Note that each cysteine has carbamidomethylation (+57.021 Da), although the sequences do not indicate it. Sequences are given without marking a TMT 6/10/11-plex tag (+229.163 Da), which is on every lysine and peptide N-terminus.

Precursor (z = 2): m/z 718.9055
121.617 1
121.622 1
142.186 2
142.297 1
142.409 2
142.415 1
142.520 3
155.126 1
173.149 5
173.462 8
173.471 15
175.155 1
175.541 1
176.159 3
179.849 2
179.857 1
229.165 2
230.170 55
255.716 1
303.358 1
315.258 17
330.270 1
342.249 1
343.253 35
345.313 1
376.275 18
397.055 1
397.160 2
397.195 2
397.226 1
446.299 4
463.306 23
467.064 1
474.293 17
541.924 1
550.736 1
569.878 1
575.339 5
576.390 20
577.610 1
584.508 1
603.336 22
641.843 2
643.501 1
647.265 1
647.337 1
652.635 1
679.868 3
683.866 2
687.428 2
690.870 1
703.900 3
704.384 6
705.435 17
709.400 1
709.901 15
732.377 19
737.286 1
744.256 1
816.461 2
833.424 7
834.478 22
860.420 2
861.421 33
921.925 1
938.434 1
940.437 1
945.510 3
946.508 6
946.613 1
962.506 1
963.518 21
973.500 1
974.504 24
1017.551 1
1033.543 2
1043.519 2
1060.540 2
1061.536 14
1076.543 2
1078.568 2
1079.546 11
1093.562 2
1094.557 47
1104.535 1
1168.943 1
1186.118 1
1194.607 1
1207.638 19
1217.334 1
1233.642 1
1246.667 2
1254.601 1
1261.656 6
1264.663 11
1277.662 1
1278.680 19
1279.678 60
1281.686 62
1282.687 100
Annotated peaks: 376.275 = y1+ +K | 463.306 = y2+ +S | 576.390 = y3+ +L | 705.435 = y4+ +E | 834.478 = y5+ +E | 963.518 = y6+ +E | 1094.557 = y7+ +M | 343.253 = b1+ +L | 474.293 = b2+ +M | 603.336 = b3+ +E | 732.377 = b4+ +E | 861.421 = b5+ +E | 974.504 = b6+ +L | 1061.536 = b7+ +S | 687.428 = y4-H2O+ | 816.461 = y5-H2O+ | 945.510 = y6-H2O+ | 1076.543 = y7-H2O+ | 1043.519 = b7-H2O+ | 315.258 = a1+ | 446.299 = a2+ | 575.339 = a3+ | 704.384 = a4+ | 833.424 = a5+ | 946.508 = a6+ | 1033.543 = a7+ | 709.901 = prec-H2O++ | 230.170 = whole tag
Best hit: LMEEELSK
ID confidence: secure, 99%
Modifications: only the fixed ones
Monoisotopic mass: 1435.7998 Da
Share of listed intensity explained: 53%
Backbone bonds with an ion: 7 of 7
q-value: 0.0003
From protein: Putative curved DNA-binding protein (CTHT_0023380, G0S4S7)
Residues: 55-62
Organism: Chaetomium thermophilum
Neutral mass: 1435.796 Da
Order not shown by the fragments: none

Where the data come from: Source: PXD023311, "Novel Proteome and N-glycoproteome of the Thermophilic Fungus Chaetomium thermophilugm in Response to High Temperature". This sample is of Thermochaetoides thermophila origin. The sample: strain: CGMCC 3.17990; material: mycelium; medium: CCM medium; time: 3 days growth; temperature: 30, 50 and 55 °C mixed in one TMT set; fraction: 7. Digestion protease: trypsin. Peptides were fragmented with HCD and the spectra were recorded on Q Exactive Plus.